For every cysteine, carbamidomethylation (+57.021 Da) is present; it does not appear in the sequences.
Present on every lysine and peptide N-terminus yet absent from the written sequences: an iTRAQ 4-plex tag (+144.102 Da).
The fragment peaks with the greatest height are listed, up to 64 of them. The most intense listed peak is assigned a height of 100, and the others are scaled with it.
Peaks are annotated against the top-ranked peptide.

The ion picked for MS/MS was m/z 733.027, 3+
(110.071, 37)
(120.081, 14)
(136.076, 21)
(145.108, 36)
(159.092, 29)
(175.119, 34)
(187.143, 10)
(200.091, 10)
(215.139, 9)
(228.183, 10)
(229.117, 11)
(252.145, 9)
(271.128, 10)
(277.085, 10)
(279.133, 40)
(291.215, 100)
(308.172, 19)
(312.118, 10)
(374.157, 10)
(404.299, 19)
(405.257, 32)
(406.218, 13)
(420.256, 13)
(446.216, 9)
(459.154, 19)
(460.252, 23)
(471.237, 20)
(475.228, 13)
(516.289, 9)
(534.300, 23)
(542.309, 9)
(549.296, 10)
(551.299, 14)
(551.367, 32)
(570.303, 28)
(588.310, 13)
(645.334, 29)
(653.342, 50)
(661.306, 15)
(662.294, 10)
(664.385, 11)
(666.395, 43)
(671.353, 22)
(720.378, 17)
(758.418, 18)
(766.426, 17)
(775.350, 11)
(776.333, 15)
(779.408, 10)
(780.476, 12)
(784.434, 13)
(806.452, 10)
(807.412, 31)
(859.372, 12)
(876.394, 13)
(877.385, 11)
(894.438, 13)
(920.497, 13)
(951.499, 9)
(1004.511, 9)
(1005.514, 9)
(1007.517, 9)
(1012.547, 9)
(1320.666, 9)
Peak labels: 145.11 whole tag; 159.09 imm. W; 291.22 y1; 405.26 y2; 446.22 b2; 516.29 y3-H2O; 534.30 y3; 662.29 b4; 720.38 y4; 776.33 b5; 807.41 y5; 859.37 b6-H2O; 877.39 b6; 920.50 y6
Leading candidate: WN(+0.98)TDNTLGTEISWENK - probable, 85% / WNTDN(+0.98)TLGTEISWENK - outside chance, 10%
Modified residues: deamidation on N2; Theoretical neutral mass: 2196.0579 Da; Backbone bonds with an ion: 10 of 15; Protein: Non-selective voltage-gated ion channel VDAC3 (Vdac3, Q60931); Position in protein: 75-90; Protein's organism: Mus musculus; Measured neutral mass: 2196.059 Da; Order not shown by the fragments: W1-N2, T3-D4, L7-E10

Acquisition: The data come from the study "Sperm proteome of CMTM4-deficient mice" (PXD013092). Organism: Mus musculus. The sample: material: sperm; itraq mix: Cmtm4 knockout and wild type. The protease here was trypsin. Mass spectrometer used: Q Exactive.